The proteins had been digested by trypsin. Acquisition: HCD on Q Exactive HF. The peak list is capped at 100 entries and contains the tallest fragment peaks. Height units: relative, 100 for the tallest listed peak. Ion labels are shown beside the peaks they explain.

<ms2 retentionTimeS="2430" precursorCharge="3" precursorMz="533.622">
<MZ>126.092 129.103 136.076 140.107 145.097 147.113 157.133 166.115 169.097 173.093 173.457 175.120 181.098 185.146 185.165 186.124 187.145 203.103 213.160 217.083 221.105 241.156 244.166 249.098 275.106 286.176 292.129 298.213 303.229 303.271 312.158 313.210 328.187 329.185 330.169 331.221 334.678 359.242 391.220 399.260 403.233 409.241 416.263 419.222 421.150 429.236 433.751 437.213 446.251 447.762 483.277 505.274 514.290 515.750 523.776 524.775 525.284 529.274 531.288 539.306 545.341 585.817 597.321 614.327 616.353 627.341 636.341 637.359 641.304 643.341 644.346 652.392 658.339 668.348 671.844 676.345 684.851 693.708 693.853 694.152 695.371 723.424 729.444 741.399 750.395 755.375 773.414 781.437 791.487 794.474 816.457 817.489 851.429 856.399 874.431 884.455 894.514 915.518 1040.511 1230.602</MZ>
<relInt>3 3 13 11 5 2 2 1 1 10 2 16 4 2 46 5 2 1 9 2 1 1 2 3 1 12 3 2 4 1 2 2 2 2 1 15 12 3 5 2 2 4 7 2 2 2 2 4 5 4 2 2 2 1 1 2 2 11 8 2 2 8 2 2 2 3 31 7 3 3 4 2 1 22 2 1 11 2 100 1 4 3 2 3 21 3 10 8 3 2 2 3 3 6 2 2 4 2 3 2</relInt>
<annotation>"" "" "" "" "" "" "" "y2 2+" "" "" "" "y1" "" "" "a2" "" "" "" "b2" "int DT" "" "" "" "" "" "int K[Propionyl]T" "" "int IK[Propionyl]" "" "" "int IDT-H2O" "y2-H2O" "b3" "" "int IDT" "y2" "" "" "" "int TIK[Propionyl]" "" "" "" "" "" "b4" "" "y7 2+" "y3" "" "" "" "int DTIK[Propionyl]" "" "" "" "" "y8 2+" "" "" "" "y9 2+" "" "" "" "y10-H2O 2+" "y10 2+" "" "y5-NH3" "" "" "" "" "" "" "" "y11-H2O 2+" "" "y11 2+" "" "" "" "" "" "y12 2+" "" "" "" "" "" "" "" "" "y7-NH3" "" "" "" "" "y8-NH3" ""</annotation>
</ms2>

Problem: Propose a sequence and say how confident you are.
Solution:
1) VIDTIK[Propionyl]TNPDDRR (90%)

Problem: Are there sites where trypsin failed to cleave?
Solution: 1, C-terminal to R12.

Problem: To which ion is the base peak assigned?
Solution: m/z 693.853 is due to y11 2+, that is, the last 11 residues (DTIKTNPDDRR), charge 2+.

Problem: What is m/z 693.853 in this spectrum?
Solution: m/z 693.853 is y11 2+: the last 11 residues (DTIKTNPDDRR), charge 2+.

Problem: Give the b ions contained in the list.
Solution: b2, b3 and b4.